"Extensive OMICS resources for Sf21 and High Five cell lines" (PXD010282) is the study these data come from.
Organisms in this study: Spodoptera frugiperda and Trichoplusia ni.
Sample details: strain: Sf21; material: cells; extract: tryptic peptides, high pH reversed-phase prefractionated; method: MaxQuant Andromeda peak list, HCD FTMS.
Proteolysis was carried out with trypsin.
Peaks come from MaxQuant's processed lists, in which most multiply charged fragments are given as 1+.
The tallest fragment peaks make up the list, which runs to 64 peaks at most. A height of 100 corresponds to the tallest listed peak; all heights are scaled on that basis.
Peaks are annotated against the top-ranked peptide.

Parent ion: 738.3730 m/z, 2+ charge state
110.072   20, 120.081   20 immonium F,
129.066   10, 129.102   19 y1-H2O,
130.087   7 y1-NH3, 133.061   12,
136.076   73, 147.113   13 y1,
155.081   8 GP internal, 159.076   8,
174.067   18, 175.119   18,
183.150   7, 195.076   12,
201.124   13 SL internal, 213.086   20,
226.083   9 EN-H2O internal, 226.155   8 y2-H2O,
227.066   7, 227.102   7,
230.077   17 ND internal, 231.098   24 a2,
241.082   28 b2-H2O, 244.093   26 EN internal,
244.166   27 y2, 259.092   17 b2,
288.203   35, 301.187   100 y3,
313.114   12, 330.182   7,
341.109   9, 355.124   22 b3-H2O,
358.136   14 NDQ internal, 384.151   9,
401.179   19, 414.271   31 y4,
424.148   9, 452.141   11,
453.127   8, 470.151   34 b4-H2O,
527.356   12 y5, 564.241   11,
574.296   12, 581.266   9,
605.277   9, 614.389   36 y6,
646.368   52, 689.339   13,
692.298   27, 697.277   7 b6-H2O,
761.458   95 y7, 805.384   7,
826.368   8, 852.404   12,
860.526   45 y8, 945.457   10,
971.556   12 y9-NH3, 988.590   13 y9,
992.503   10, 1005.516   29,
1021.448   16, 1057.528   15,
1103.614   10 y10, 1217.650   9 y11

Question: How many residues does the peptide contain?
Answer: 13 residues long.

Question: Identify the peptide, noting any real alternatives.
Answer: EENDQVFSLIGPK, very high, 99%

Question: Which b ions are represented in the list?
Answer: b2.

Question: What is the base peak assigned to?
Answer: At m/z 301.187: y3, corresponding to the last 3 residues (GPK), charge 1+.

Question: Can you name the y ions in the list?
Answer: y1, y2, y3, y4, y5, y6, y7, y8, y9, y10 and y11.